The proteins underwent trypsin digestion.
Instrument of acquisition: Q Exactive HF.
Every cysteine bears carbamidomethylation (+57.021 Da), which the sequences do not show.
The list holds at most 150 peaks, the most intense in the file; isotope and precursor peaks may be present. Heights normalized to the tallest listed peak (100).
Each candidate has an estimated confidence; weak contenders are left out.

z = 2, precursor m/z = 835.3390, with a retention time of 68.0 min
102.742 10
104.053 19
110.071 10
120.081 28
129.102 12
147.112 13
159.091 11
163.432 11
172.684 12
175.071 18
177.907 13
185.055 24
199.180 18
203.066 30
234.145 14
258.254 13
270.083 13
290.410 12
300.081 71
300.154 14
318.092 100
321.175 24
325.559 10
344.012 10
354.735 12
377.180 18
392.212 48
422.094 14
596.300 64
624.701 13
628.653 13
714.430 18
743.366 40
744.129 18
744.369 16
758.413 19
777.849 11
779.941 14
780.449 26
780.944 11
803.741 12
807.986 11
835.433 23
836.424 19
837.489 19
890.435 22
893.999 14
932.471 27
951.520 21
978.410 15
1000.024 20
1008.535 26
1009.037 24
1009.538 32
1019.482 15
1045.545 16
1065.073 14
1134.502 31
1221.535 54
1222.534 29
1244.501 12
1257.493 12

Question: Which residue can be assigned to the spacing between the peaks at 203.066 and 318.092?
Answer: The match is aspartate (D): gap 115.026, residue mass 115.027.

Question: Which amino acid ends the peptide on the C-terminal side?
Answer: Lysine, written K.

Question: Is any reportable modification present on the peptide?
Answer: No modification to report.

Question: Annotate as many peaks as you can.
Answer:
| m/z | ion |
|---|---|
| 104.053 | M immonium |
| 120.081 | F immonium |
| 129.102 | y1-H2O |
| 147.112 | y1 |
| 175.071 | a2 |
| 185.055 | b2-H2O |
| 203.066 | b2 |
| 234.145 | y2 |
| 300.081 | b3-H2O |
| 318.092 | b3 |
| 321.175 | y3 |
| 392.212 | y4 |
| 596.300 | y6 |
| 743.366 | y7 |
| 744.369 | y7+i |
| 890.435 | y8 |
| 1019.482 | y9 |
| 1134.502 | y10 |
| 1221.535 | y11 |
| 1222.534 | y11+i |

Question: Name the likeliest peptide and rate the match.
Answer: DSDMSDEFFGFASSK [99%]